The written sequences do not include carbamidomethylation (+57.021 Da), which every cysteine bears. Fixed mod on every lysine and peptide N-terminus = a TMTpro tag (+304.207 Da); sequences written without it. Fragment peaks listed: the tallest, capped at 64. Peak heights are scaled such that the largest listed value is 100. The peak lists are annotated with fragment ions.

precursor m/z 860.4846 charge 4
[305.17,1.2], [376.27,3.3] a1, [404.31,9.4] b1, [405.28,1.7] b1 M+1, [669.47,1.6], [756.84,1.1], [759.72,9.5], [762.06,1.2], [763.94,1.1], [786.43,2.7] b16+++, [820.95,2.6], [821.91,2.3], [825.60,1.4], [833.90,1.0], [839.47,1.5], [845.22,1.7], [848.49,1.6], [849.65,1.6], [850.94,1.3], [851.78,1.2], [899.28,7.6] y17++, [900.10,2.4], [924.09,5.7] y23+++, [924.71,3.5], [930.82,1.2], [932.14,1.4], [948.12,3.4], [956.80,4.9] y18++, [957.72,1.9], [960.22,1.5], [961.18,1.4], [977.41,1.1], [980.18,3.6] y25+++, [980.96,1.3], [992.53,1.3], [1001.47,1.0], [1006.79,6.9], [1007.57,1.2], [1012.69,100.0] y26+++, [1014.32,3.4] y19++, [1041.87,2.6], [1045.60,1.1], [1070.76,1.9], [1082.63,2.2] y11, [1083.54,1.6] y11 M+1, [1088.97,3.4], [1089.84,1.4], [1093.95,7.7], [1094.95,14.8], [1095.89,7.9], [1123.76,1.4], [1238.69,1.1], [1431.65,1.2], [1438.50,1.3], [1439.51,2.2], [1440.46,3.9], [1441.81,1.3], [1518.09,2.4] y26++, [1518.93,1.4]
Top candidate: VPPAPVNKDDFALVQRPGPGLSQEAAR picked at isotope +1
Chance of being right: 60%
Not ruled out: VPPAPVN[Deamidated]KDDFALVQRPGPGLSQEAAR 15%; VPPAPVNKDDFALVQ[Deamidated]RPGPGLSQEAAR 5%
Measured neutral mass: 3437.909 Da (M+1 peak)

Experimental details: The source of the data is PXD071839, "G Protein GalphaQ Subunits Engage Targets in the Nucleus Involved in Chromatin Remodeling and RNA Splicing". The biological source of the sample is Homo sapiens. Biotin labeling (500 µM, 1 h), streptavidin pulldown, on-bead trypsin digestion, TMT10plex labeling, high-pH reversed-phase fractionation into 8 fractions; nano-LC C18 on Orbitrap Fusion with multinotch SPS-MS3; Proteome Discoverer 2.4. Recorded for this sample: strain: HEK293A; material: cells; extract: streptavidin pulldown of biotinylated proteins; multiplexed conditions: Galphaq(Q209L)-TurboID, Galphaq(wild type)-TurboID, TurboID-CaaX control. Digestion was done with trypsin. Instrument: Orbitrap Fusion (fragmentation by CID). MS2 resolution: low (0.5 m/z tolerance).